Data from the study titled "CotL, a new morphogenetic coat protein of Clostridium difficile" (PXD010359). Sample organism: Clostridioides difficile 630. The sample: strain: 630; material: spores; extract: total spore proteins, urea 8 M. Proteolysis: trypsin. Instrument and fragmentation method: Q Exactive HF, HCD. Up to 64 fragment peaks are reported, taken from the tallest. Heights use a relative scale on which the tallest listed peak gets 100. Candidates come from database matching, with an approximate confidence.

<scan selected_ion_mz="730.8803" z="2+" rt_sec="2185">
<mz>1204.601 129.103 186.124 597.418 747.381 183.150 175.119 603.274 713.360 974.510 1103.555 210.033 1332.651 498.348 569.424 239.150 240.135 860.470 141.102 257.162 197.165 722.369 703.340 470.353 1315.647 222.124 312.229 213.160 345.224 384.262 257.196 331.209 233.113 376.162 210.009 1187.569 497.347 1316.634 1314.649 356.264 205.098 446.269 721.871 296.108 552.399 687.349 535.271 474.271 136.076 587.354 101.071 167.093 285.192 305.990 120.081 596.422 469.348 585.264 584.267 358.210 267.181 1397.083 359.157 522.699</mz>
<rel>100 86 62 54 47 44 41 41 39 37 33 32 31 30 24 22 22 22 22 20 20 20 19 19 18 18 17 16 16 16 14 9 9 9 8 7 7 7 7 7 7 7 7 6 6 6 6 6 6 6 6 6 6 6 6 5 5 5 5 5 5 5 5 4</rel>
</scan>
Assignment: KQTENIC[+57.0215]IEAVR (prob. 99%)
Theoretical neutral mass: 1459.7453 Da; Mass error: +0.5 ppm; Explained intensity: 40%; Bond coverage: 11 of 11; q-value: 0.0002; Observed mass: 1459.746 Da; Order not fixed by the main ion series: none
Labelled peaks:
m/z 175.119: y1
m/z 345.224: y3
m/z 474.271: y4
m/z 587.354: y5
m/z 747.381: y6
m/z 860.470: y7
m/z 974.510: y8
m/z 1103.555: y9
m/z 1204.601: y10
m/z 1332.651: y11
m/z 257.162: b2
m/z 358.210: b3
m/z 1187.569: b10
m/z 1314.649: y11-H2O
m/z 1315.647: y11-NH3
m/z 239.150: b2-H2O
m/z 240.135: b2-NH3
m/z 584.267: b5-NH3
m/z 721.871: precursor-H2O++
m/z 722.369: precursor-NH3++
m/z 359.157: internal QTE
m/z 101.071: Q immonium